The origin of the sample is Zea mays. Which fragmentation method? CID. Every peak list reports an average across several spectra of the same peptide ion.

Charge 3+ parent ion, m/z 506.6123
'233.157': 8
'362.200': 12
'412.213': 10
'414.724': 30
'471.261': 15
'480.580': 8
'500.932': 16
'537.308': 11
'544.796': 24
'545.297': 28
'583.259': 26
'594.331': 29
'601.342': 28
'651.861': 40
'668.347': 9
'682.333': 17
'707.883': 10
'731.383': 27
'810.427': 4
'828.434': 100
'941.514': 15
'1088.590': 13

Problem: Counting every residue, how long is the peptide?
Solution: Residue count: 14.

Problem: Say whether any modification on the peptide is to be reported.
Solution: Modifications to report: none.

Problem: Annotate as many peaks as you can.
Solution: y5 537.308 | y6 594.331 | y7 731.383 | y8 828.434 | y8++ 414.724 | y9 941.514 | y9++ 471.261 | y10 1088.590 | y10++ 544.796 | y11++ 601.342 | y12++ 651.861 | b4-H2O 412.213 | parent-NH3+++ 500.932 | int. TIF 362.200 | int. PHGPGH 583.259 | y10++ isotope 545.297

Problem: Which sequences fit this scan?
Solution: NTTIFIPHGPGHVK
Match confidence: high
Not ruled out: none

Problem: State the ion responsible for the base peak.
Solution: m/z 828.434 is due to y8, that is, the last 8 residues (PHGPGHVK), charge 1+.

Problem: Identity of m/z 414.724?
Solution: The signal at m/z 414.724 corresponds to y8++, namely the last 8 residues (PHGPGHVK), charge 2+.

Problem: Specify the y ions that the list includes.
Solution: y5, y6, y7, y8, y9, y10, y11 and y12.